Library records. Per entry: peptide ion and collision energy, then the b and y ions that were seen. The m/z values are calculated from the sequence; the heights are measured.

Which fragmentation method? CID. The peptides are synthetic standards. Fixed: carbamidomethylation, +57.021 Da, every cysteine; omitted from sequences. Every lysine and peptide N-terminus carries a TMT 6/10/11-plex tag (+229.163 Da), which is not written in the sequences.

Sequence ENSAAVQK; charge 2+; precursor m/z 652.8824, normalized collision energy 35
359.213 / 460 <b1>
376.276 / 719 <y1>
416.758 / 20 <y6^2+>
473.256 / 300 <b2>
473.780 / 90 <y7^2+>
504.334 / 729 <y2>
560.288 / 400 <b3>
603.403 / 609 <y3>
631.325 / 729 <b4>
674.440 / 589 <y4>
702.362 / 679 <b5>
745.477 / 320 <y5>
801.430 / 999 <b6>
832.509 / 350 <y6>
929.489 / 509 <b7>
946.552 / 729 <y7>

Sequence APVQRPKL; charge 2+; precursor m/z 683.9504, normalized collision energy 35
301.207 / 360 <b1>
391.248 / 10 <b5^2+>
398.260 / 10 <b2>
439.774 / 10 <b6^2+>
489.360 / 20 <y2>
497.328 / 40 <b3>
533.850 / 310 <y7^2+>
586.413 / 310 <y3>
618.403 / 240 <b7^2+>
625.387 / 80 <b4>
742.514 / 50 <y4>
781.488 / 130 <b5>
870.572 / 50 <y5>
969.641 / 20 <y6>
1066.693 / 999 <y7>

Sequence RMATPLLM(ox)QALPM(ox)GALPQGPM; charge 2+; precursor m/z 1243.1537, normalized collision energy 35
529.244 / 642 <y5>
588.349 / 48 <b3>
642.328 / 119 <y6>
689.397 / 143 <b4>
736.420 / 48 <b11^2+>
770.387 / 24 <y8>
858.464 / 71 <b13^2+>
886.975 / 24 <b14^2+>
899.533 / 71 <b6>
922.493 / 119 <b15^2+>
979.035 / 309 <b16^2+>
1012.617 / 166 <b7>
1014.475 / 714 <y10>
1027.562 / 143 <b17^2+>
1091.591 / 262 <b18^2+>
1120.102 / 119 <b19^2+>
1127.559 / 95 <y11>
1159.653 / 119 <b8>
1168.628 / 71 <b20^2+>
1198.596 / 48 <y12>
1287.711 / 48 <b9>
1358.749 / 143 <b10>
1471.833 / 999 <b11>
1473.690 / 71 <y14>
1715.921 / 48 <b13>
1796.911 / 48 <y17>
1843.979 / 48 <b15>
1957.063 / 428 <b16>